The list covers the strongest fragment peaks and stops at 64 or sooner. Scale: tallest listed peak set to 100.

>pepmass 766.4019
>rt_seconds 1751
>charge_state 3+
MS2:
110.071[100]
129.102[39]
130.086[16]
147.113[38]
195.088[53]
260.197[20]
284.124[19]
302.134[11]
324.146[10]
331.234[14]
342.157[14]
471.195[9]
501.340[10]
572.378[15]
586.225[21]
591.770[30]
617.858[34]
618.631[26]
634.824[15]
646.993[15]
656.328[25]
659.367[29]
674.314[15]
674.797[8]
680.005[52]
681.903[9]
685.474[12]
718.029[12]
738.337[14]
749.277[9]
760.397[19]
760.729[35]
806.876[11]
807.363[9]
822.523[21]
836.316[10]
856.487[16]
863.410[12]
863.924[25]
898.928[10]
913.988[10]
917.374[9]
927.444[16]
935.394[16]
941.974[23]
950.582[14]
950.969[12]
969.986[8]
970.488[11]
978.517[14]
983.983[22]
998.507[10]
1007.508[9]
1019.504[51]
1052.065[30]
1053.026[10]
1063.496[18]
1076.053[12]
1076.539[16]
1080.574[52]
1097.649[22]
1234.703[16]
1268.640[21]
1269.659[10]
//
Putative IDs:
1) HGFEDYSVKHFQHLAGLAIK (confidence 99%)
Theoretical neutral mass: 2296.1753 Da
Precursor error: +3.7 ppm
Share of listed intensity explained: 71%
Bond coverage: 19 of 19
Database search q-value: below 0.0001
Protein: OmpA/MotB domain protein (Celly_1243, F0RGP2)
Residues the ladder does not order: none
Fragment assignments: y1+ at 147.113, y2+ at 260.197, y3+ at 331.234, y5+ at 501.340, y6+ at 572.378, y7+ at 685.474, y8+ at 822.523, y9+ at 950.582, y10+ at 1097.649, y11+ at 1234.703, y11++ at 617.858, y12++ at 681.903, y15++ at 856.487, y16++ at 913.988, y17++ at 978.517, y18++ at 1052.065, y19++ at 1080.574, b2+ at 195.088, b3+ at 342.157, b4+ at 471.195, b5+ at 586.225, b6+ at 749.277, b7+ at 836.316, b8+ at 935.394, b9+ at 1063.496, b11++ at 674.314, b12++ at 738.337, b13++ at 806.876, b14++ at 863.410, b15++ at 898.928, b16++ at 927.444, b17++ at 983.983, b18++ at 1019.504, b19++ at 1076.053, y1-H2O+ at 129.102, y1-NH3+ at 130.086, b3-H2O+ at 324.146, b8-H2O+ at 917.374, b10-H2O++ at 591.770, prec-H2O+++ at 760.397, prec-NH3+++ at 760.729, imm(H) at 110.071

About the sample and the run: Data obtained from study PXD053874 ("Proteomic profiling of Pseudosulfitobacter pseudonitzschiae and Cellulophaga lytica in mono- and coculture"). Species listed for the study: Cellulophaga lytica and Pseudosulfitobacter pseudonitzschiae. Sample details: material: cells from agar colonies; medium: RMAR agar (1.2% agar). The digest was prepared with trypsin. Instrument: Orbitrap Exploris 480, HCD.